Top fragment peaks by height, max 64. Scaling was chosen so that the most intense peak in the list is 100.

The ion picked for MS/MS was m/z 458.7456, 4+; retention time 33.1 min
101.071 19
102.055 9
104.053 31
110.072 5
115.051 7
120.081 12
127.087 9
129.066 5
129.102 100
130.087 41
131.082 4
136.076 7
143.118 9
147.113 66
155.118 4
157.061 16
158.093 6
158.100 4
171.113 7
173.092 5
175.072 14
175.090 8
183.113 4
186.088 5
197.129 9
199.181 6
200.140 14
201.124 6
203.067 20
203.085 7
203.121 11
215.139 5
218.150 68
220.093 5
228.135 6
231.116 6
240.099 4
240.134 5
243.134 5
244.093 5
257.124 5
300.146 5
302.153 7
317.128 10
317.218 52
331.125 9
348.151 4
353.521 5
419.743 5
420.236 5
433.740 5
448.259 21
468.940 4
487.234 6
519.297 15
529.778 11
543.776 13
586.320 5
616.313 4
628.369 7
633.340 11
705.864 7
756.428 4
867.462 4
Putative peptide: SDQQKKEELLNAMVAK, 99%
Modified residues: none; Elemental formula: C77H134N22O27S; Mass error: +1.3 ppm; Bond coverage: 10 of 15; Protein: Coronin-7 (Coro7, Q9D2V7); Position in protein: 885-900; Species: Mus musculus; Observed mass: 1830.953 Da; Order not fixed by the main ion series: S1-D2, Q4-E8
Annotated peaks: 101.071 is Imm-Q | 102.055 is Imm-E | 104.053 is Imm-M | 129.102 is y1-H2O | 130.087 is y1-NH3 | 143.118 is int(VA-CO) | 147.113 is y1 | 158.093 is int(NA-CO) | 171.113 is int(VA) | 175.072 is a2 | 175.090 is int(AM-CO) | 186.088 is int(NA) | 200.140 is y2-H2O | 201.124 is y2-NH3 | 203.067 is b2 | 203.085 is int(AM) | 203.121 is int(MV-CO) | 215.139 is int(EL-CO) | 218.150 is y2 | 228.135 is int(LN) | 231.116 is int(MV) | 243.134 is int(EL) | 244.093 is int(DQ) | 257.124 is int(QQ) | 302.153 is int(AMV) | 317.128 is int(NAM) | 317.218 is y3 | 331.125 is b3 | 448.259 is y4 | 487.234 is b8²⁺ | 519.297 is y5 | 543.776 is b9²⁺ | 616.313 is y6-NH3 | 633.340 is y6

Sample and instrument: The biological material was derived from Mus musculus. Recorded for this sample: fraction: SAX fraction pH 3. The proteins had been digested by trypsin. Dissociation method: HCD.